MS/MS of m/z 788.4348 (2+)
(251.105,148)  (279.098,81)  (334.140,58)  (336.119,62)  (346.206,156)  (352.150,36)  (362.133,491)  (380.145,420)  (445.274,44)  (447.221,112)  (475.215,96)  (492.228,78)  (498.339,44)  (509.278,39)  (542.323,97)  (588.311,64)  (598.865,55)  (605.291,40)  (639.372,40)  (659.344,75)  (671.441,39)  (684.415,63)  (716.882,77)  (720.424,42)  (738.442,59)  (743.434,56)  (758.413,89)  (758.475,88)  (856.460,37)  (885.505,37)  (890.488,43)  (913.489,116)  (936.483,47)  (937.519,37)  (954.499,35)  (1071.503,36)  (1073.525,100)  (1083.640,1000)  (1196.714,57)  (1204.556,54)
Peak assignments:
- 346.206: y3 +AQK
- 445.274: y4 +V
- 671.441: y6 +LL
- 758.475: y7 +S
- 1083.640: y10 +PDL
- 542.323: y10 2+
- 1196.714: y11 +L
- 598.865: y11 2+
- 279.098: b2 +DY
- 380.145: b3 +T
- 362.133: b3-H2O
- 475.215: b4-H2O
- 251.105: a2
- 352.150: a3
- 639.372: internal PDLSLL
Proposed sequence: DYTLPDLSLLVAQK, 99%
Theoretical neutral mass: 1574.8556 Da
Precursor mass error: -0.3 ppm
Bond coverage: 7 of 13
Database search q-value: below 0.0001
Neutral mass: 1574.855 Da
Stretches of unproven order: D1-Y2, P5-L7, A12-K14

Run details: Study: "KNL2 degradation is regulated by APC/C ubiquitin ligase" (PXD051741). Taxon: Arabidopsis thaliana. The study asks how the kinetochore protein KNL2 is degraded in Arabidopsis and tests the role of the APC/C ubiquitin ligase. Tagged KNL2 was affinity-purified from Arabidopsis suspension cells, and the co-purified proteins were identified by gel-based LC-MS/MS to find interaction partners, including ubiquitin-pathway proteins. Sample details: extract: IgG bead affinity purification, in-gel tryptic digest. The enzyme used for digestion was trypsin. Recorded on maXis.